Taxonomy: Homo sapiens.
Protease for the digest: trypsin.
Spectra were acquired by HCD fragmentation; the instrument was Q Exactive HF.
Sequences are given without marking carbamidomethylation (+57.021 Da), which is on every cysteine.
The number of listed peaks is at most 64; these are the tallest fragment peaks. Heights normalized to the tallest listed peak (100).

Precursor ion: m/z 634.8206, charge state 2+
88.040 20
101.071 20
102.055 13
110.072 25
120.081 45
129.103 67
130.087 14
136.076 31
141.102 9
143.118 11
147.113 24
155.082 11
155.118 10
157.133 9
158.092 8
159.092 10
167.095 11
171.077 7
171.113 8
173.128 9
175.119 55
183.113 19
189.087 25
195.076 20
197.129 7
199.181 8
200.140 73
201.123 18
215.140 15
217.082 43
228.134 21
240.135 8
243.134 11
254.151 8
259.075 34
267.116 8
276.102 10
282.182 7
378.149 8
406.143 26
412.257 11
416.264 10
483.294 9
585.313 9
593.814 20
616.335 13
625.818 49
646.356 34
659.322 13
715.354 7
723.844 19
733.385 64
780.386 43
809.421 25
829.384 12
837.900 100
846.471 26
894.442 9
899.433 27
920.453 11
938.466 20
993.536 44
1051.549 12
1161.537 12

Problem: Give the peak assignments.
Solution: 733.39 [y(6)], 175.12 [y(1)], 625.82 [precursor-H2O^2+], 120.08 [imm F], 993.54 [y(8)], 646.36 [y(5)], 259.08 [b(2)-NH3], 406.14 [b(3)-NH3], 846.47 [y(7)], 101.07 [a(1)], 102.06 [imm E], 276.10 [b(2)], 416.26 [y(3)], 158.09 [y(1)-NH3]

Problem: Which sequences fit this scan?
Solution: QM[Oxidation]FLSTELQR (confidence 0.99)

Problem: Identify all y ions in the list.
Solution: y1, y3, y5, y6, y7 and y8.